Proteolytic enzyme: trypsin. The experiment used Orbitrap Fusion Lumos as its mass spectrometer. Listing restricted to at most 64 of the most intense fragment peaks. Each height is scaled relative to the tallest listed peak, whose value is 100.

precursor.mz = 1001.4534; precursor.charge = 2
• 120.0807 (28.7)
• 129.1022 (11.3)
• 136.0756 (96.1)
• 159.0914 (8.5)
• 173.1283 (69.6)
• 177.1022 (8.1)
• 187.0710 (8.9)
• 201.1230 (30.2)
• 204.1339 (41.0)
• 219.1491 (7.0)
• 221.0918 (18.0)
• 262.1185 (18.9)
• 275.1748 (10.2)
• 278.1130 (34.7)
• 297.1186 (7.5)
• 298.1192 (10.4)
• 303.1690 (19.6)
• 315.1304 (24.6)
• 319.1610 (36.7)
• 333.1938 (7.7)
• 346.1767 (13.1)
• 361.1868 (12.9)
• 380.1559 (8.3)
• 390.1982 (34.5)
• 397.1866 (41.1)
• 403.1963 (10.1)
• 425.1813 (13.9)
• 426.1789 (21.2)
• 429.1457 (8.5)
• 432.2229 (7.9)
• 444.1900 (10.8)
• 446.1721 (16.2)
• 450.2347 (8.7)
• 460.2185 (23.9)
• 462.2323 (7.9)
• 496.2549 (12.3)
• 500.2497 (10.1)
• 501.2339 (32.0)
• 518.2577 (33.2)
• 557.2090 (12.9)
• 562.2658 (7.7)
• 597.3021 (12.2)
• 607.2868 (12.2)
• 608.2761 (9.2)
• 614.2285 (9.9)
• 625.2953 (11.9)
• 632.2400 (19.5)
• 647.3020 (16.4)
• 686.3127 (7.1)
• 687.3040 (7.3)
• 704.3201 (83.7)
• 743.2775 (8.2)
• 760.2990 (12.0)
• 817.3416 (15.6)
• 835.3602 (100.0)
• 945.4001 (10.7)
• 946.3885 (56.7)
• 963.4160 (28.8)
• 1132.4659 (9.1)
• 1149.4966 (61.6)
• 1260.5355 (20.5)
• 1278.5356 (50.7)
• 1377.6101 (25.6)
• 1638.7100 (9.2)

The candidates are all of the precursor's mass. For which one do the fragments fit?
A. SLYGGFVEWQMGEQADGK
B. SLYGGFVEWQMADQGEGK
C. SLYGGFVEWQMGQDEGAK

Answer: A (SLYGGFVEWQMGEQADGK).

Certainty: 99%
Annotation: 204.1339 [y2+], 319.1610 [y3+], 390.1982 [y4+], 518.2577 [y5+], 647.3020 [y6+], 704.3201 [y7+], 835.3602 [y8+], 963.4160 [y9+], 1149.4966 [y10+], 1278.5356 [y11+], 1377.6101 [y12+], 1638.7100 [y15+], 201.1230 [b2+], 625.2953 [b6+], 129.1022 [y1-H2O+], 500.2497 [y5-H2O+], 501.2339 [y5-NH3+], 686.3127 [y7-H2O+], 945.4001 [y9-H2O+], 946.3885 [y9-NH3+], 1132.4659 [y10-NH3+], 1260.5355 [y11-H2O+], 346.1767 [b3-H2O+], 403.1963 [b4-H2O+], 460.2185 [b5-H2O+], 607.2868 [b6-H2O+], 173.1283 [a2+], 597.3021 [a6+], 187.0710 [int GE], 221.0918 [int YG], 262.1185 [int GGF], 278.1130 [int YGG], 297.1186 [int GEQ-H2O], 315.1304 [int GEQ], 361.1868 [int GGFV], 425.1813 [int YGGF], 426.1789 [int EWQ-H2O], 444.1900 [int EWQ], 446.1721 [int QMGE], 562.2658 [int FVEW], 120.0807 [immonium F], 136.0756 [immonium Y], 159.0914 [immonium W]